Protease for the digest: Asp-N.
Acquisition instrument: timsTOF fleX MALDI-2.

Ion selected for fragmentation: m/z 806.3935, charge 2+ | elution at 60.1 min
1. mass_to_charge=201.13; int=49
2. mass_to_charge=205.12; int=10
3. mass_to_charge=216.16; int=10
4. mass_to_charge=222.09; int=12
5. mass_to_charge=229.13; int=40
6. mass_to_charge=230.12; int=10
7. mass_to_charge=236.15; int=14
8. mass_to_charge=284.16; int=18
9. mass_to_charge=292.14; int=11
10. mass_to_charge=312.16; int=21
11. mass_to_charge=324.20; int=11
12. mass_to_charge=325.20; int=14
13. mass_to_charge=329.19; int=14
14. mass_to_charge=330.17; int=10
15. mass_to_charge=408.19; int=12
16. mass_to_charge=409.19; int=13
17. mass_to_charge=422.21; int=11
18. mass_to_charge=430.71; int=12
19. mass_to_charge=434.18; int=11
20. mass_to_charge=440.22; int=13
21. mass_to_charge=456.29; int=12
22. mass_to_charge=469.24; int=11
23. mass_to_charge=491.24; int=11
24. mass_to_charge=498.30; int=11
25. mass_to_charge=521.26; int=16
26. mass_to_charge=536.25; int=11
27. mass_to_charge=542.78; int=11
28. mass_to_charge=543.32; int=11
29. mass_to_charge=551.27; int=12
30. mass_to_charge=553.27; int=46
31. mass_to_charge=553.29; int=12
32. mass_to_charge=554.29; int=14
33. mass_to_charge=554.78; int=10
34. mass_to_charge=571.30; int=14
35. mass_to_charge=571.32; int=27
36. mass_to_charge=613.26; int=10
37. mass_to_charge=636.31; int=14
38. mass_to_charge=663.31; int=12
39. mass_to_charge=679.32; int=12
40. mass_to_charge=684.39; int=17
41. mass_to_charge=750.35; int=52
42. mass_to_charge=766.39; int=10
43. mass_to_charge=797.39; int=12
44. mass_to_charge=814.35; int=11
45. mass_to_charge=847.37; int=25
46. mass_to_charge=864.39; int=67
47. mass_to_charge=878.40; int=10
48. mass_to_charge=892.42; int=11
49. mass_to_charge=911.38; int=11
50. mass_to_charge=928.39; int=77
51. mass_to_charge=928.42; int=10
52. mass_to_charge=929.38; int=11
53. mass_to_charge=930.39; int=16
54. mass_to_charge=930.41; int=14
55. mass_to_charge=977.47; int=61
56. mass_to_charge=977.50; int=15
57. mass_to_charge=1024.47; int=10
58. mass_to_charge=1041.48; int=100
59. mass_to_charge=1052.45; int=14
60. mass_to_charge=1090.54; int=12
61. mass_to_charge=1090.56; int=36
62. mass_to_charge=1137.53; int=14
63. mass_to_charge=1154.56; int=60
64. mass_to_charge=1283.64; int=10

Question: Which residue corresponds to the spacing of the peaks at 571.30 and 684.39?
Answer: Taking the difference yields 113.09, in agreement with leucine or isoleucine (L/I), residue mass 113.08.

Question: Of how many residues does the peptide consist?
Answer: Number of residues: 13.

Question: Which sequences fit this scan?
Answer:
1. DLTQLLNNM(+15.99)RSQY (99%)

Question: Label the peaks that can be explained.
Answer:
* 553.27 = y4
* 814.35 = y6
* 928.39 = y7
* 1041.48 = y8
* 1154.56 = y9
* 571.30 = b5
* 684.39 = b6
* 536.25 = y4-NH3
* 750.35 = y6-CH4SO
* 864.39 = y7-CH4SO
* 911.38 = y7-NH3
* 1090.56 = y9-CH4SO
* 1137.53 = y9-NH3
* 553.29 = b5-H2O
* 797.39 = precursor-H2O++

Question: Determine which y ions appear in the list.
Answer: y4, y6, y7, y8 and y9.

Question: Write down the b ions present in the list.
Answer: b5 and b6.

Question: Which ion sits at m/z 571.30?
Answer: The ion at m/z 571.30 is b5, corresponding to the first 5 residues (DLTQL), charge 1+.

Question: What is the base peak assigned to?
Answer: m/z 1041.48 = y8; the last 8 residues (LNNMRSQY), charge 1+.